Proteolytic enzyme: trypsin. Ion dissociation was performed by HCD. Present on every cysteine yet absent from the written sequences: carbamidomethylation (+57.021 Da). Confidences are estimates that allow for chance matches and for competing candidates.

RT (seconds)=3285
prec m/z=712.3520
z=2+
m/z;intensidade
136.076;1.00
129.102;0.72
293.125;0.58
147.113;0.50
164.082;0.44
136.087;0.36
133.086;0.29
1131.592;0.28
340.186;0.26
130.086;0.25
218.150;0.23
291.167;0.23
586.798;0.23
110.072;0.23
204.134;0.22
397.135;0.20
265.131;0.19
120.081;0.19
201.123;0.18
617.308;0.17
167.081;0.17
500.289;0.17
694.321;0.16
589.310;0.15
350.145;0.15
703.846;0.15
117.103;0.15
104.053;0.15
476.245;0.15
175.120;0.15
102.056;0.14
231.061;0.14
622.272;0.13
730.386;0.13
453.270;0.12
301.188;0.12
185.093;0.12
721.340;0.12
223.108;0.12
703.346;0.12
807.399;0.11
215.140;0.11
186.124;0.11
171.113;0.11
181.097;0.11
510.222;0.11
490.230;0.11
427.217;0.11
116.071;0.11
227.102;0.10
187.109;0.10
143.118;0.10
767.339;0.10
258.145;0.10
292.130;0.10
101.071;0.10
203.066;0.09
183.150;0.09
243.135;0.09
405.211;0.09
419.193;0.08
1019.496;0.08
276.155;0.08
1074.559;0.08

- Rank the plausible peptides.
  [+26.0157]-HDAPGLLSMANSGK - 0.90

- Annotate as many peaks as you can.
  {"104.053": "imm(M)", "110.072": "imm(H)", "129.102": "y(1)-18", "130.086": "y(1)-17", "136.087": "a(1)", "147.113": "y(1)", "164.082": "b(1)", "186.124": "y(2)-18", "187.109": "y(2)-17", "204.134": "y(2)", "291.167": "y(3)", "350.145": "b(3)", "405.211": "y(4)", "476.245": "y(5)", "589.310": "a(6)", "617.308": "b(6)", "694.321": "y(7)", "703.346": "prec-18(2+)", "703.846": "prec-17(2+)", "730.386": "b(7)", "807.399": "y(8)", "1019.496": "b(10)", "1074.559": "y(11)"}

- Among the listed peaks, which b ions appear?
  b1, b3, b6, b7 and b10.

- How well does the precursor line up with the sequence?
  By calculation the m/z is 712.3536, which means an error of -2.2 ppm.